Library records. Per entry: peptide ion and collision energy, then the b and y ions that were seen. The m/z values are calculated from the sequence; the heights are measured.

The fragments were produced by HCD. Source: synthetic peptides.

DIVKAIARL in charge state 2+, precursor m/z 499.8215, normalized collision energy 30
mass=543.361;height=100 y5
mass=671.456;height=80 y6
mass=229.118;height=65 b2
mass=385.766;height=49 y7 2+
mass=770.525;height=39 y7
mass=336.232;height=32 y6 2+
mass=472.324;height=26 y4
mass=328.187;height=12 b3
mass=359.240;height=12 y3
mass=442.308;height=12 y8 2+
mass=434.274;height=11 b8 2+
mass=527.319;height=9 b5
mass=132.102;height=3 y1
mass=288.203;height=2 y2
mass=456.282;height=2 b4
mass=640.403;height=2 b6

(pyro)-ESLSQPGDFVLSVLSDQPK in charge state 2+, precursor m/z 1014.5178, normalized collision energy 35
mass=1501.790;height=100 y14
mass=873.468;height=67 y8
mass=986.552;height=66 y9
mass=244.166;height=52 y2
mass=399.187;height=50 b4
mass=687.367;height=47 y6
mass=574.283;height=46 y5
mass=312.155;height=41 b3
mass=1085.620;height=26 y10
mass=786.436;height=24 y7
mass=751.398;height=22 y14 2+
mass=147.113;height=20 y1
mass=1232.688;height=18 y11
mass=372.224;height=15 y3
mass=487.251;height=14 y4
mass=1404.737;height=12 y13
mass=1347.715;height=9 y12
mass=527.246;height=8 b5
mass=815.428;height=8 y15 2+
mass=199.071;height=5 b2

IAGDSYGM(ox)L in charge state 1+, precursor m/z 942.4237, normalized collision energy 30
mass=336.159;height=100 y3
mass=279.137;height=97 y2
mass=499.222;height=58 y4
mass=357.177;height=39 b4
mass=185.128;height=33 b2
mass=586.254;height=30 y5
mass=811.329;height=22 b8
mass=444.209;height=20 b5
mass=758.303;height=19 y7
mass=607.272;height=18 b6
mass=664.294;height=16 b7

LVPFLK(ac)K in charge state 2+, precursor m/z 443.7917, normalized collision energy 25
mass=337.715;height=100 y5 2+
mass=674.424;height=51 y5
mass=213.160;height=13 b2
mass=430.302;height=5 y3
mass=577.371;height=5 y4
mass=317.218;height=2 y2

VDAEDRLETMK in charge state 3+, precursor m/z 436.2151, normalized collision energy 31
mass=604.285;height=100 y10 2+
mass=546.771;height=66 y9 2+
mass=147.113;height=54 y1
mass=511.253;height=20 y8 2+
mass=215.103;height=18 b2
mass=278.153;height=17 y2
mass=446.731;height=17 y7 2+
mass=379.201;height=11 y3
mass=389.218;height=5 y6 2+
mass=1021.498;height=4 y8

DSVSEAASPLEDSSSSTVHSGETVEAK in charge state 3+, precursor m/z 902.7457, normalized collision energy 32
mass=980.461;height=100 y19 2+
mass=1023.977;height=60 y20 2+
mass=957.464;height=44 y9
mass=820.405;height=33 y8
mass=1059.495;height=31 y21 2+
mass=218.150;height=24 y2
mass=203.066;height=23 b2
mass=1095.014;height=22 y22 2+
mass=1056.532;height=19 y10
mass=1203.051;height=19 y24 2+
mass=347.193;height=17 y3
mass=1244.612;height=17 y12
mass=1331.644;height=16 y13
mass=1505.708;height=16 y15
mass=302.135;height=14 b3
mass=547.309;height=14 y5
mass=733.373;height=14 y7
mass=1418.676;height=13 y14
mass=1620.735;height=13 y16
mass=1157.580;height=12 y11
mass=147.113;height=10 y1
mass=389.167;height=9 b4
mass=589.246;height=9 b6
mass=660.284;height=7 b7
mass=753.358;height=7 y15 2+
mass=1749.777;height=7 y17
mass=446.261;height=6 y4
mass=810.871;height=6 y16 2+
mass=1159.535;height=6 y23 2+
mass=1086.495;height=5 b11

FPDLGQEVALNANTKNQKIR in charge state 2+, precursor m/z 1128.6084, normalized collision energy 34
mass=1370.786;height=100 y12
mass=1186.665;height=74 y10
mass=1299.749;height=63 y11
mass=360.155;height=56 b3
mass=1469.855;height=47 y13
mass=1072.622;height=41 y9
mass=175.119;height=33 y1
mass=1598.897;height=31 y14
mass=787.362;height=26 b7
mass=1001.585;height=26 y8
mass=1055.074;height=24 y19 2+
mass=949.034;height=23 y17 2+
mass=1783.977;height=18 y16
mass=473.239;height=17 b4
mass=892.492;height=16 y16 2+
mass=786.494;height=14 y6
mass=416.298;height=13 y3
mass=886.430;height=11 b8
mass=288.203;height=10 y2
mass=544.357;height=10 y4
mass=245.128;height=9 b2
mass=530.261;height=9 b5
mass=957.468;height=9 b9
mass=658.320;height=8 b6
mass=1006.548;height=8 y18 2+
mass=1726.956;height=7 y15
mass=685.897;height=5 y12 2+
mass=735.431;height=5 y13 2+
mass=799.952;height=4 y14 2+
mass=863.982;height=4 y15 2+
mass=650.378;height=3 y11 2+
mass=1070.552;height=3 b10
mass=1897.061;height=3 y17